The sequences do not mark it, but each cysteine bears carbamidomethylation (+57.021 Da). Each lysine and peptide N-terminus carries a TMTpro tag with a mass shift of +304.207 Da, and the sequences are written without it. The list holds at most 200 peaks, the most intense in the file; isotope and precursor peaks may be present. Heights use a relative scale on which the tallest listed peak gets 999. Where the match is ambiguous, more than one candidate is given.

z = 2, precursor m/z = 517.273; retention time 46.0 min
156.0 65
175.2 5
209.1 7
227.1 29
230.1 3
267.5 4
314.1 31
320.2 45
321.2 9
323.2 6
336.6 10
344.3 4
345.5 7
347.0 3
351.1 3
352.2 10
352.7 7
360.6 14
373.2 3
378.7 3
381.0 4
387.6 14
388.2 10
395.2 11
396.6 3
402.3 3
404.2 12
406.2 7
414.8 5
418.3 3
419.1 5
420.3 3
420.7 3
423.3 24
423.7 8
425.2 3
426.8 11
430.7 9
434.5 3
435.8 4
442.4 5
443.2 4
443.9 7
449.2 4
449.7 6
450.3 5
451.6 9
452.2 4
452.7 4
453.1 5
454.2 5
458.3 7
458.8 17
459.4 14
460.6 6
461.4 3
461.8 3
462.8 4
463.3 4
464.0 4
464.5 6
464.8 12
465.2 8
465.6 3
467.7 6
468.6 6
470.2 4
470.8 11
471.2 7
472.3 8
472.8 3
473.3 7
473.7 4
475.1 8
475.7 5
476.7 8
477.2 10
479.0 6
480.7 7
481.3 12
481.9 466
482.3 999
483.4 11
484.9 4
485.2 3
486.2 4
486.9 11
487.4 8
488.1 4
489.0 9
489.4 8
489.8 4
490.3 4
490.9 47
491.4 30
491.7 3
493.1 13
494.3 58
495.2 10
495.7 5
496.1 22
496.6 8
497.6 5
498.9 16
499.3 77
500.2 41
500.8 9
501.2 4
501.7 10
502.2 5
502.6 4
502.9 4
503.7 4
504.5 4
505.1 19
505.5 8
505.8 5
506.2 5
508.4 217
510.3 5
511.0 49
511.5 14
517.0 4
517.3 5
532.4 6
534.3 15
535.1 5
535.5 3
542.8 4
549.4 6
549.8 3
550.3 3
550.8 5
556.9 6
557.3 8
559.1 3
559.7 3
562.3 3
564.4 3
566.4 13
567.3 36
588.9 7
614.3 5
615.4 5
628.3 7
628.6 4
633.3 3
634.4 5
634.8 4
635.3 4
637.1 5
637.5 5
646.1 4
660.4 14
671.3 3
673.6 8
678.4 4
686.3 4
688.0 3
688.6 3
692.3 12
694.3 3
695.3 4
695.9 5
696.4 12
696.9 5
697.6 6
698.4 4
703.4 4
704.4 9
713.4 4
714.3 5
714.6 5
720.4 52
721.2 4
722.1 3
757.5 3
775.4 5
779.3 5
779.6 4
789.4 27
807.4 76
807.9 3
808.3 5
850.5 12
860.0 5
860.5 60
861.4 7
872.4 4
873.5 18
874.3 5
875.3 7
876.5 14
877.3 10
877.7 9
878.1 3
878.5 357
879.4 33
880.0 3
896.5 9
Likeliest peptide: TAGWSAH
Conf.: 98%
Modifications: only the fixed ones
Elemental formula: C40[13C]7H69N11[15N]2O13
Calculated mass: 1032.5313 Da
Intensity explained: 24%
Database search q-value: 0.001
Measured neutral mass: 1032.531 Da
Peak annotations:
mz,ion
156.0,y1
227.1,y2
314.1,y3
508.4,parent-H2O^2+
720.4,b4
789.4,b5-H2O
807.4,b5
860.5,b6-H2O
861.4,b6-H2O isotope
878.5,b6
879.4,b6 isotope

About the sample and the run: Biological source: Streptomyces formicae. Conditions of this sample: material: whole-cell biomass; medium: SFM agar; time: 5 days growth. The digestion used trypsin. MS2 spectra: CID, acquired on Orbitrap Eclipse. Fragment tolerance: 0.5 m/z.